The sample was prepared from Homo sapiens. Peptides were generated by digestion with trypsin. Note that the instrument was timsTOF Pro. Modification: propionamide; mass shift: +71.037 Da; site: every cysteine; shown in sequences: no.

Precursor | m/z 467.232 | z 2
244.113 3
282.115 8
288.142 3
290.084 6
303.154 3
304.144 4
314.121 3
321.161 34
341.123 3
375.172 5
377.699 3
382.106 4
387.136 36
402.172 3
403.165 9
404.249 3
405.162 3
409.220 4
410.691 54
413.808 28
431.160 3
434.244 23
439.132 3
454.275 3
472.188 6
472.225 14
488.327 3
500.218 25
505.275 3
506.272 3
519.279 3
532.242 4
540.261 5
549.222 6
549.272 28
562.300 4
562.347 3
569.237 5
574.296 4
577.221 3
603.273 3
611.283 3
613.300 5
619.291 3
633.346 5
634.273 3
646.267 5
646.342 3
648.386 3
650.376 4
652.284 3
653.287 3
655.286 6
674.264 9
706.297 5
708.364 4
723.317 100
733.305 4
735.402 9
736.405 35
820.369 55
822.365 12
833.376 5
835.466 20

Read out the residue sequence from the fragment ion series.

Precursor (2+) at m/z 467.232: neutral mass 932.449 Da.

y series (read from the C-terminus; start 19.018, water plus a proton):
y2 321.161: +302.143 = a gap, perhaps C(+71.04) + K
y3 434.244: +113.083 = L/I
y4 549.272: +115.028 = D
y5 723.317: +174.045 = C(+71.04)
y6 820.369: +97.052 = P
How far from the last y ion to MH+? 113.09 = L/I

b ions read from the N-terminal end; the starting point is a proton (1.007):
b? 500.218: +499.211 = a gap that this step does not resolve
b? 613.300: +113.082 = L/I
Taking water and the last b ion from MH+ leaves 302.15 = a gap, perhaps C(+71.04) + K

Together the steps give LPCDL{302.143}, with each open stretch written as its mass. Read L as L or I.

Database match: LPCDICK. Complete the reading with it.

C[Propionamide]K weighs 302.141, for the gap of 302.143.
Peptide mass: 932.446 Da (calculated).

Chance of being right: 0.99
Peak labels: 321.16 is y2, 387.14 is int(PCD), 402.17 is y6-17^2+, 403.17 is int(CDI), 410.69 is y6^2+, 434.24 is y3, 472.23 is a4, 500.22 is b4, 532.24 is y4-17, 549.27 is y4, 613.30 is b5, 674.26 is int(PCDIC), 706.30 is y5-17, 723.32 is y5, 820.37 is y6